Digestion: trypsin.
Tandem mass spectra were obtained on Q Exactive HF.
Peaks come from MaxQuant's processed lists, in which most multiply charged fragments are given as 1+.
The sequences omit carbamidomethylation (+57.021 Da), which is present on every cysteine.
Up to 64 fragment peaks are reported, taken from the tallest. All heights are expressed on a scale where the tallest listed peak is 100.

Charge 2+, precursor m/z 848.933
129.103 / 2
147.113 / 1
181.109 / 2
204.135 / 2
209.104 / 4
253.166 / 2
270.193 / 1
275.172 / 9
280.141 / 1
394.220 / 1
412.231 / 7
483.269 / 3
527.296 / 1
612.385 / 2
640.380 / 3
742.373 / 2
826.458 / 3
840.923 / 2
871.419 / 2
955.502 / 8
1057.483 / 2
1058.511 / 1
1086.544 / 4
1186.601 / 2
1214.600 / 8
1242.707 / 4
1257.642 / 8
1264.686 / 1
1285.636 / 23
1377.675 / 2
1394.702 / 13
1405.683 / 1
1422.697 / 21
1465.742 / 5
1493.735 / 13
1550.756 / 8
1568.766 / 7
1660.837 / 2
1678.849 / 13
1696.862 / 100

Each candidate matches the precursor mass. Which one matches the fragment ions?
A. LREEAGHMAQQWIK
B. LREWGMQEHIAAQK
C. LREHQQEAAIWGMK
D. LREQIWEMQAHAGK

Choose D, LREQIWEMQAHAGK. Matches among the b and y ions: 3 for A, 5 for B, 3 for C and 18 for D.

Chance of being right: 99%
What each peak is:
- 147.113: y1
- 204.135: y2
- 275.172: y3
- 412.231: y4
- 483.269: y5
- 742.373: y7
- 1057.483: y9
- 270.193: b2
- 527.296: b4
- 640.380: b5
- 826.458: b6
- 955.502: b7
- 1086.544: b8
- 1214.600: b9
- 1285.636: b10
- 1422.697: b11
- 1493.735: b12
- 1550.756: b13
- 129.103: y1-18
- 394.220: y4-18
- 253.166: b2-17
- 1405.683: b11-17
- 612.385: a5
- 1186.601: a9
- 1257.642: a10
- 1394.702: a11
- 1465.742: a12
- 1696.862: precursor
- 181.109: int AH-28
- 209.104: int AH
- 280.141: int AHA